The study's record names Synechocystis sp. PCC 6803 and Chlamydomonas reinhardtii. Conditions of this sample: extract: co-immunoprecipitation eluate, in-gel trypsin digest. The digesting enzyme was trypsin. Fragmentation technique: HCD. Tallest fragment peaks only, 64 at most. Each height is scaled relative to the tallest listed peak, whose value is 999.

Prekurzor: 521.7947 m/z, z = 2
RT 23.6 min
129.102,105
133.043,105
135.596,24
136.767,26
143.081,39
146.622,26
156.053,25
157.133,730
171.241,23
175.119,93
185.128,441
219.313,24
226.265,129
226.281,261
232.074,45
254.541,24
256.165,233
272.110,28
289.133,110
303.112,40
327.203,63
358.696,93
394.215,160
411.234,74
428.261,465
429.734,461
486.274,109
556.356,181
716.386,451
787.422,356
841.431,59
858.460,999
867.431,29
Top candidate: AIAAC[Carbamidomethyl]KPGVR (99%)
Mods: carbamidomethylation on C5
Monoisotopic mass: 1041.5753 Da
Error: -0.5 ppm
Protein match: Methionine aminopeptidase (CHLRE_06g279750v5, A8J1Z0)
Observed mass: 1041.575 Da
Order not fixed by the main ion series: P7-V9
Labelled peaks:
129.102,105 = ?
133.043,105 = imm(C(cam))
135.596,24 = ?
136.767,26 = ?
143.081,39 = internal-AA
146.622,26 = ?
156.053,25 = ?
157.133,730 = a_2
171.241,23 = ?
175.119,93 = y_1
185.128,441 = b_2
219.313,24 = ?
226.265,129 = ?
226.281,261 = ?
232.074,45 = internal-AC[Carbamidomethyl]
254.541,24 = ?
256.165,233 = b_3
272.110,28 = ?
289.133,110 = internal-C[Carbamidomethyl]K
303.112,40 = internal-AAC[Carbamidomethyl]
327.203,63 = b_4
358.696,93 = y_6++
394.215,160 = y_7++
411.234,74 = y_4-NH3
428.261,465 = y_4
429.734,461 = y_8++
486.274,109 = y_9++
556.356,181 = y_5
716.386,451 = y_6
787.422,356 = y_7
841.431,59 = y_8-NH3
858.460,999 = y_8
867.431,29 = ?